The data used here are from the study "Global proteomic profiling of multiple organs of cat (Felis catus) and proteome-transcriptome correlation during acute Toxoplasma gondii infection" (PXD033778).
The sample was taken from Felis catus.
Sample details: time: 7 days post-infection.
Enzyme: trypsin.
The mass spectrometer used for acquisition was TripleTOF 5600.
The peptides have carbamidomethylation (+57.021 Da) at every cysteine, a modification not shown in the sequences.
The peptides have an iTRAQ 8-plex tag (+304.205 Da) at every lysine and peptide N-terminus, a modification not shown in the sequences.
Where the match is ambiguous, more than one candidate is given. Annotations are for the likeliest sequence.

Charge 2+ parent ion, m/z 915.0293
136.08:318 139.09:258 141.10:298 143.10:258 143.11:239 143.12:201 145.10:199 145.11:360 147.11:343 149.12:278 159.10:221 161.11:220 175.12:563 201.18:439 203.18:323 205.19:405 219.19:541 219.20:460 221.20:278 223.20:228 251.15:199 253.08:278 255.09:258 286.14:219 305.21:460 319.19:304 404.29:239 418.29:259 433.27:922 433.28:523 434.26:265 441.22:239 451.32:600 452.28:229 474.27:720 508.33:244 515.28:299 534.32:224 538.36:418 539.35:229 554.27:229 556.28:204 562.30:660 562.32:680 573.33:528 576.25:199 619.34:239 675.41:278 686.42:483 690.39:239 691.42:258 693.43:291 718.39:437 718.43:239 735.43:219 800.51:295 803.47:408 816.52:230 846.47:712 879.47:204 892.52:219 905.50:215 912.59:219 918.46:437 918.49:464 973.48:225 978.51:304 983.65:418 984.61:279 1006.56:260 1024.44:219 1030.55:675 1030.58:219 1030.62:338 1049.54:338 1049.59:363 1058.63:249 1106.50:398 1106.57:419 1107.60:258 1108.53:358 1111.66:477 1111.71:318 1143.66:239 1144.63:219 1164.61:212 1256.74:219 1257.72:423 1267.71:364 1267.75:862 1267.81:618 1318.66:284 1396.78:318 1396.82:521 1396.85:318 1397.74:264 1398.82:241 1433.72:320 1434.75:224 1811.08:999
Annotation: 175.12 y1, 474.27 y4, 573.33 y5, 686.42 y6, 912.59 y8, 1267.75 y12, 1396.82 y13, 433.27 b1, 562.30 b2, 619.34 b3, 846.47 b5, 1030.58 b7, 1143.66 b8, 1256.74 b9, 690.39 y13-NH3 2+, 534.32 a2
Peptide call: QEGVQALILVGLER, probability 90%
Modifications: only the fixed ones | Elemental formula: C74[13C]7H141N22[15N]O24 | Mass error: -15.5 ppm | Bond coverage: 10 of 13 | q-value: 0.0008 | Protein: Collagen type VI alpha 3 chain (COL6A3, A0ABI7X184) | Position in protein: 1765-1778 | Organism: Felis catus | Residues the ladder does not order: V4-Q5, G11-E13